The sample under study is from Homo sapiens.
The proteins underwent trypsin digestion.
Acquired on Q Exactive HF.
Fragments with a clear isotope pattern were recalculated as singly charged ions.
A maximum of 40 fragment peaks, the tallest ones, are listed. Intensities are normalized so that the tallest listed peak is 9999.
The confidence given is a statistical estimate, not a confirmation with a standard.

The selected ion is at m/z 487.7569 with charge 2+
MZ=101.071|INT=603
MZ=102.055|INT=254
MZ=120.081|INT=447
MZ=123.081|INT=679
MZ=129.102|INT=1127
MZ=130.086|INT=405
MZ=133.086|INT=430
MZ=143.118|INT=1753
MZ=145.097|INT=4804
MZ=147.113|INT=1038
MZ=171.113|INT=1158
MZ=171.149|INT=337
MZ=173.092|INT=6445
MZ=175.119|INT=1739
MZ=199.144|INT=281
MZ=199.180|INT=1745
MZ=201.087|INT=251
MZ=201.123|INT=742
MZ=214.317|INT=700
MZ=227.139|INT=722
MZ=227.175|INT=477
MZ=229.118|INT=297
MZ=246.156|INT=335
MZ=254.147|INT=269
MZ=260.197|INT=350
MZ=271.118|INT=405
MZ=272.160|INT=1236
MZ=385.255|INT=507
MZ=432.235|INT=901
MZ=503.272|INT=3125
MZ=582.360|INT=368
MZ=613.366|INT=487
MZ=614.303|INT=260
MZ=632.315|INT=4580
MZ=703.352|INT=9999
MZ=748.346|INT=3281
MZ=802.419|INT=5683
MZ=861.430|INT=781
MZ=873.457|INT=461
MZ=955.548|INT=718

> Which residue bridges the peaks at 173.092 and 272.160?
The residue mass of valine (V) is 99.068, which matches the gap of 99.068.

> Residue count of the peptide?
It has 9 residues.

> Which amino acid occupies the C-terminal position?
R (arginine).

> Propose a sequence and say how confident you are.
TAVAEAWAR
Reliability: 99%

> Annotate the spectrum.
175.12 -> y1 +R | 246.16 -> y2 +A | 432.24 -> y3 +W | 503.27 -> y4 +A | 632.32 -> y5 +E | 703.35 -> y6 +A | 802.42 -> y7 +V | 873.46 -> y8 +A | 173.09 -> b2 +TA | 272.16 -> b3 +V | 614.30 -> y5-H2O | 254.15 -> b3-H2O | 145.10 -> a2 | 143.12 -> int AV-CO | 171.11 -> int AV | 201.09 -> int AE | 102.06 -> imm. E

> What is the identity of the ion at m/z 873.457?
The m/z 873.457 peak is y8, meaning the last 8 residues (AVAEAWAR), charge 1+.

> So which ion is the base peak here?
At m/z 703.352 the ion is y6, which denotes the last 6 residues (AEAWAR), charge 1+.

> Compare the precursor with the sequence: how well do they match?
Calculated m/z 487.7563 implies an error of +1.1 ppm.

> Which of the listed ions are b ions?
b2 and b3.